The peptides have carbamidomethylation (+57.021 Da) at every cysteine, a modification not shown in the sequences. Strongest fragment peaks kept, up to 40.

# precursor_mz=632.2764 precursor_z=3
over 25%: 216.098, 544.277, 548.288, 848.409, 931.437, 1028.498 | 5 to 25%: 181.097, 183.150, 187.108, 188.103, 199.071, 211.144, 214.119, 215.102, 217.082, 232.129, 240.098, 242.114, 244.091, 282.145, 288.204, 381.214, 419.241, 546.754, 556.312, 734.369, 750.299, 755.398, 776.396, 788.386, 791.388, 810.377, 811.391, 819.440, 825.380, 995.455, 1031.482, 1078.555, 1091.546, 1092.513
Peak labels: {"188.103": "a2", "199.071": "b2-17", "216.098": "b2", "288.204": "y2", "419.241": "y3", "546.754": "y9^2+", "548.288": "y4", "734.369": "y5", "791.388": "y6", "848.409": "y7", "995.455": "y8", "1028.498": "y9-64", "1092.513": "y9"}
Interpretation: NTSEQDQPM[Oxidation]GGWEMIR - very strong, 99%
Modified residues: oxidation on M9
Elemental formula: C77H119N23O29S2
Calculated mass: 1893.7985 Da
Error: +4.7 ppm
Bonds covered: 9 of 15
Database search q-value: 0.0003
From protein: Lamin-B1 (LMNB1, P20700)
Location: 458-473
Taxon: Homo sapiens
Neutral mass: 1893.807 Da
Residues whose order the peaks leave open: N1-T2, S3-Q7, I15-R16

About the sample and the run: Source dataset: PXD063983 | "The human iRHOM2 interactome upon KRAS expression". The sample derives from Homo sapiens. Conditions of this sample: material: cells (anti-HA immunoprecipitate); genotype: empty vector; treatment: KRAS G12V expression; medium: DMEM high glucose with 10% FBS; extract: anti-HA pull-down, on-bead tryptic digest. Proteins were subjected to digestion with trypsin. The peptide ions were fragmented by HCD; the mass spectrometer was Q Exactive.